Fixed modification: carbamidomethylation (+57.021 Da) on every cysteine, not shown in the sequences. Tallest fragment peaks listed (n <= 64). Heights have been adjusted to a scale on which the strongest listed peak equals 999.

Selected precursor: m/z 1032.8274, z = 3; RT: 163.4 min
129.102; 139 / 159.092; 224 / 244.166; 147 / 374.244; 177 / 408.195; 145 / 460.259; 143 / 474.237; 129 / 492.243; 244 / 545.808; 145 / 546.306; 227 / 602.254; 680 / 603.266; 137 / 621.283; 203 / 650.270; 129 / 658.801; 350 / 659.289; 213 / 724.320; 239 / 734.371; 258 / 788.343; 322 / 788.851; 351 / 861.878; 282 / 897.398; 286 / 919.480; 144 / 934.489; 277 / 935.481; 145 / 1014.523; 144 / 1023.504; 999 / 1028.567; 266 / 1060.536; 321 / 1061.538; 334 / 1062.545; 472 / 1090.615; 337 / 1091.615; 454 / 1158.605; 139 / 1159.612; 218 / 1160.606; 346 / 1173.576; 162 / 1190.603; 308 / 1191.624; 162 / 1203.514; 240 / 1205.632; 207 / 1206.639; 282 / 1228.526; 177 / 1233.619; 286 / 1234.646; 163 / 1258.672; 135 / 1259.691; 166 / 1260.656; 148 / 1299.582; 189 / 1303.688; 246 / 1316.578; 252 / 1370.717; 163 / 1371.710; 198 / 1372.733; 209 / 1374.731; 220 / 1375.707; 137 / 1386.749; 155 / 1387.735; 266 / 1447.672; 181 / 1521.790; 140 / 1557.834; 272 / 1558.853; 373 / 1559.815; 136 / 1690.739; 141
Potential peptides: {"NIHVHDEDNEIMQFAIQQSLLESSGNK": "highly likely, 90%"}
Mods: none | Theoretical neutral mass: 3095.4618 Da | Error: -0.5 ppm | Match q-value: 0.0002 | Observed mass: 3095.460 Da
Labelled peaks:
129.102; 139 [y1-H2O] / 159.092; 224 [?] / 244.166; 147 [?] / 374.244; 177 [?] / 408.195; 145 [?] / 460.259; 143 [internal-QFAI] / 474.237; 129 [y5-H2O] / 492.243; 244 [y5] / 545.808; 145 [?] / 546.306; 227 [?] / 602.254; 680 [b10 2+] / 603.266; 137 [y6-H2O] / 621.283; 203 [y6] / 650.270; 129 [?] / 658.801; 350 [b11 2+] / 659.289; 213 [?] / 724.320; 239 [b12 2+] / 734.371; 258 [y7] / 788.343; 322 [b13 2+] / 788.851; 351 [b13 2+ 13C] / 861.878; 282 [b14 2+] / 897.398; 286 [b15 2+] / 919.480; 144 [?] / 934.489; 277 [y9] / 935.481; 145 [?] / 1014.523; 144 [?] / 1023.504; 999 [?] / 1028.567; 266 [?] / 1060.536; 321 [y19-NH3 2+] / 1061.538; 334 [?] / 1062.545; 472 [y10] / 1090.615; 337 [?] / 1091.615; 454 [?] / 1158.605; 139 [?] / 1159.612; 218 [?] / 1160.606; 346 [?] / 1173.576; 162 [y11-NH3] / 1190.603; 308 [y11] / 1191.624; 162 [?] / 1203.514; 240 [b10] / 1205.632; 207 [?] / 1206.639; 282 [?] / 1228.526; 177 [?] / 1233.619; 286 [?] / 1234.646; 163 [?] / 1258.672; 135 [?] / 1259.691; 166 [?] / 1260.656; 148 [?] / 1299.582; 189 [b11-NH3] / 1303.688; 246 [y12] / 1316.578; 252 [b11] / 1370.717; 163 [?] / 1371.710; 198 [?] / 1372.733; 209 [?] / 1374.731; 220 [y13] / 1375.707; 137 [?] / 1386.749; 155 [?] / 1387.735; 266 [?] / 1447.672; 181 [?] / 1521.790; 140 [y14] / 1557.834; 272 [?] / 1558.853; 373 [?] / 1559.815; 136 [?] / 1690.739; 141 [?]

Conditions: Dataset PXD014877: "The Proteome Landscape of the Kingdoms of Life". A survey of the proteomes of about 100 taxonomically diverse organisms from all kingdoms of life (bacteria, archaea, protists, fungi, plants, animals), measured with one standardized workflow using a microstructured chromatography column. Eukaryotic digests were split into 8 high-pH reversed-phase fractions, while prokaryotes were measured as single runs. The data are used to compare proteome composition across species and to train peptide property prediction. Automated in-StageTip (PreOmics iST) lysis, reduction and alkylation at 95 °C, trypsin/LysC digestion; eukaryotic peptides fractionated into 8 high-pH reversed-phase fractions; nanoLC on uPAC micropillar columns, label-free DDA on Q Exactive HF-X. Sample details: organism: Gallus gallus; fraction: high-pH fraction 7. The proteins had been digested by trypsin. Precursors were fragmented using HCD.